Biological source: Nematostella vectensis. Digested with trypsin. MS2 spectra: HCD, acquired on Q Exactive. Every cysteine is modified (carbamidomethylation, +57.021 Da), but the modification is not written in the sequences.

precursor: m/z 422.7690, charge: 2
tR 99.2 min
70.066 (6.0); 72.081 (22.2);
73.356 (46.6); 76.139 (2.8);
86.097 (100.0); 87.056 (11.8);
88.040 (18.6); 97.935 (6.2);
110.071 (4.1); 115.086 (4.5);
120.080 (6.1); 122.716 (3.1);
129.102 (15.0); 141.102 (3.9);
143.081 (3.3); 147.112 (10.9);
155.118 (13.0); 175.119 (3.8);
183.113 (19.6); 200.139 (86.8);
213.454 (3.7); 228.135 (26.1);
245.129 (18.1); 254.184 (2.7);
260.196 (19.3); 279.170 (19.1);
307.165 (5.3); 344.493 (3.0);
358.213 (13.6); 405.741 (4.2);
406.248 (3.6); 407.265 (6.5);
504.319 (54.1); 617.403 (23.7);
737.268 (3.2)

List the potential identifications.
1. NIIPFLK, probability 0.98

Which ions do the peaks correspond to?
immonium L/I at 86.097; a2 at 200.139; y4 at 504.319; b2 at 228.135; y5 at 617.403; y2 at 260.196; int(PF) at 245.129; y1-H2O at 129.102; int(IPF) at 358.213; a1 at 87.056; y1 at 147.112; y3 at 407.265; immonium F at 120.080; immonium P at 70.066

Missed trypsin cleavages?
Count: 0.

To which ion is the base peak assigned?
m/z 86.097: immonium L/I, the immonium ion of leucine or isoleucine.